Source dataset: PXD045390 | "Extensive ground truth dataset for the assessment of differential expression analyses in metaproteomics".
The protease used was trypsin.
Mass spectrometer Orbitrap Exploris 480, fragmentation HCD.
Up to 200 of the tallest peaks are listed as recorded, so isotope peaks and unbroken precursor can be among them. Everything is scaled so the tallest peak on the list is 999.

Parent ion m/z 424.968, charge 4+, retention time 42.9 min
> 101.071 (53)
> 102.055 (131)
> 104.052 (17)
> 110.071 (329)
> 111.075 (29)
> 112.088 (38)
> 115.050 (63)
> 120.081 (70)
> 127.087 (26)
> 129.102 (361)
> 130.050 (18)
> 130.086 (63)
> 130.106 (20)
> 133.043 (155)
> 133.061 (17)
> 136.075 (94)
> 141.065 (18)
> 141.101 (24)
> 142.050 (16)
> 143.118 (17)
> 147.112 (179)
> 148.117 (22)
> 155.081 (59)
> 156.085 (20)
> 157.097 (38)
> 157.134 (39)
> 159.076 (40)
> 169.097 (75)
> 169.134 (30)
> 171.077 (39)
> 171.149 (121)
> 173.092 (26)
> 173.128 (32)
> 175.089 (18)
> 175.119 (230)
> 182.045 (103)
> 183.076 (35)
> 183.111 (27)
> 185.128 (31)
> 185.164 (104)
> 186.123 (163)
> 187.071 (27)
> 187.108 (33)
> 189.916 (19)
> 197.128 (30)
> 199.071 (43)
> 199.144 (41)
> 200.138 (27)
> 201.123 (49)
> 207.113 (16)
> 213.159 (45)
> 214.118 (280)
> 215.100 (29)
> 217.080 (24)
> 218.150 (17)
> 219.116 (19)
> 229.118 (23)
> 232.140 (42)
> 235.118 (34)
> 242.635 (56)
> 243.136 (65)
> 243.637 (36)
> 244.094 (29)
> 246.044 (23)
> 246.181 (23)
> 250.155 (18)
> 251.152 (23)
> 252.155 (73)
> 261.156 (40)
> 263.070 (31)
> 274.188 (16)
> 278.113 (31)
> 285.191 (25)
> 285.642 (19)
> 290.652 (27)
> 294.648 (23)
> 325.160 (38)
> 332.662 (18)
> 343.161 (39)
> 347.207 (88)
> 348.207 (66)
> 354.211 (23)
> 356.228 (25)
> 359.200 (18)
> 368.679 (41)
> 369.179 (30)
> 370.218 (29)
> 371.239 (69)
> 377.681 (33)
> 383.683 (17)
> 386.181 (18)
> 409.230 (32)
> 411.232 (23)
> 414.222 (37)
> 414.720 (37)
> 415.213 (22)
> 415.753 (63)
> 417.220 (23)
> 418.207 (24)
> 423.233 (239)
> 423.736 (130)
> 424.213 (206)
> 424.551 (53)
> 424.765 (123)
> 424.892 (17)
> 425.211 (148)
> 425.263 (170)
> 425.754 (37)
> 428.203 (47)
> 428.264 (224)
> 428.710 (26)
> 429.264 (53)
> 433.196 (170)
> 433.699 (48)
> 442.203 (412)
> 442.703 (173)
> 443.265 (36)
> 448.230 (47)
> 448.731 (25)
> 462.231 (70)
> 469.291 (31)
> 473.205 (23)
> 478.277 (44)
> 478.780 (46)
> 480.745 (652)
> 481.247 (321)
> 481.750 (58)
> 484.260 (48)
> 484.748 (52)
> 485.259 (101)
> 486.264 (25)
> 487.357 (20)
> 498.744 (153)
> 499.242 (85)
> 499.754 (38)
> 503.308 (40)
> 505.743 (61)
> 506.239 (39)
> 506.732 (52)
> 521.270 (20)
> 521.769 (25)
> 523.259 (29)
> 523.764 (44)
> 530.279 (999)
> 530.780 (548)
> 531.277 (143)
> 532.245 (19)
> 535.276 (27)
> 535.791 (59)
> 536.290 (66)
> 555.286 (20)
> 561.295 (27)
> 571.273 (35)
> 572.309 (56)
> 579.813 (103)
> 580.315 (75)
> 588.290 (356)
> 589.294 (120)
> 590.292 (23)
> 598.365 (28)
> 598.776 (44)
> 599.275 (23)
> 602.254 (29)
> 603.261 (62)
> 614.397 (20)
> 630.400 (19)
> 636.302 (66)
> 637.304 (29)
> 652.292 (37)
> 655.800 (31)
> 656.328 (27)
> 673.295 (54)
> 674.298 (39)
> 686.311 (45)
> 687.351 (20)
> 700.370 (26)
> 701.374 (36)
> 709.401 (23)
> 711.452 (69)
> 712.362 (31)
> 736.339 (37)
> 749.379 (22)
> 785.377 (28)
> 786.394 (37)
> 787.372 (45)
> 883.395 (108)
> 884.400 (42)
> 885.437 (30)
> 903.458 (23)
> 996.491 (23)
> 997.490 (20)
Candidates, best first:
* RAAGHSSSEIIC(cam)GPVR (0.90)
PTMs: carbamidomethylation on C12
Calculated mass: 1695.8475 Da
Bonds covered: 9 of 15
Neutral mass: 1695.843 Da
Residues whose order the peaks leave open: R1-S6
Identified fragments:
102.055,imm. E
110.071,imm. H
111.075,imm. H+i
112.088,imm. R-NH3
133.043,imm. C(cam)
175.119,y1
186.123,y3(2+)
274.188,y2
290.652,b6(2+)
294.648,y5(2+)
325.160,b7-H2O(2+)
354.211,y3-NH3
368.679,b8-H2O(2+)
369.179,b8-H2O(2+)+i
371.239,y3
377.681,b8(2+)
411.232,y4-NH3
428.264,y4
429.264,y4+i
433.196,b9-H2O(2+)
433.699,b9-H2O(2+)+i
442.203,b9(2+)
442.703,b9(2+)+i
498.744,b10(2+)
499.242,b10(2+)+i
555.286,b11(2+)
588.290,y5
589.294,y5+i
701.374,y6
736.339,b8-H2O
883.395,b9
884.400,b9+i